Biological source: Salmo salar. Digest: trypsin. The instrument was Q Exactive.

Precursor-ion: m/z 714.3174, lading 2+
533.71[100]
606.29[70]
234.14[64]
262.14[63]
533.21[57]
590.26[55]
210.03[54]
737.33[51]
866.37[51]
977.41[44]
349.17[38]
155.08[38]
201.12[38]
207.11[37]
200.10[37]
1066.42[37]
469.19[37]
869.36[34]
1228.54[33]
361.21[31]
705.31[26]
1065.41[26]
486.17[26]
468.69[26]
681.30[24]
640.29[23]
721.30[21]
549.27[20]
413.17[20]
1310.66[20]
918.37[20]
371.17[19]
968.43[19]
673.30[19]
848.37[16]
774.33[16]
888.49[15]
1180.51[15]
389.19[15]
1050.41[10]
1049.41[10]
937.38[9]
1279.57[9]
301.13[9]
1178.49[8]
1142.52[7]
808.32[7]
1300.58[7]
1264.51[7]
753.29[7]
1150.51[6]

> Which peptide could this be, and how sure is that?
QASFQEMGGMVDK (confidence 99%)

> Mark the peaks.
606.29 = y6, 262.14 = y2, 737.33 = y7, 866.37 = y8, 977.41 = y9-NH3, 200.10 = b2, 1228.54 = y11, 361.21 = y3, 705.31 = precursor-H2O++, 549.27 = y5, 918.37 = b9-H2O, 673.30 = b6-H2O, 848.37 = y8-H2O, 1050.41 = b10-NH3, 1049.41 = b10-H2O, 1264.51 = b12-NH3

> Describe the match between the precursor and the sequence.
Expected m/z 714.3183; deviation -1.3 ppm.

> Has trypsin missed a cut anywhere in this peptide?
Missed sites: 0.

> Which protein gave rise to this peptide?
Albumin 1 (alb1, P21848), residues 243 to 255.

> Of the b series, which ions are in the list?
b2.